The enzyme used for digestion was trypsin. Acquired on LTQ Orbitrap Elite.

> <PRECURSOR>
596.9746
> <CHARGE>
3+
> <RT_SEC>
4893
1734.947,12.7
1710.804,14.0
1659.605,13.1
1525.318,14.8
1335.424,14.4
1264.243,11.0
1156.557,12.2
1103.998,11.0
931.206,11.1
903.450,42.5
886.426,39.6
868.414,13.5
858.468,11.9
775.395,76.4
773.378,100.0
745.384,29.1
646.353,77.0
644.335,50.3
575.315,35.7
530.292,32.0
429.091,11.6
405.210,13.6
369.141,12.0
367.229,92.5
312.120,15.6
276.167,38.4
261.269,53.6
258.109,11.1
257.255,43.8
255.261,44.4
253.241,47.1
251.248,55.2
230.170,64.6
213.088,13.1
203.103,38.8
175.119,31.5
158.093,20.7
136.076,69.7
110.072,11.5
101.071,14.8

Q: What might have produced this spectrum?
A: (tmt)-HYNELQEAGLETR, probability 0.99

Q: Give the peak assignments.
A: b4 773.378, b1 367.229, y6 646.353, y7 775.395, Imm-Y 136.076, whole tag 230.170, b3 644.335, y8 903.450, y8-NH3 886.426, y2 276.167, y5 575.315, b2 530.292, y1 175.119, a4 745.384, y1-NH3 158.093, Imm-Q 101.071, y3 405.210, Imm-H 110.072, int(QE) 258.109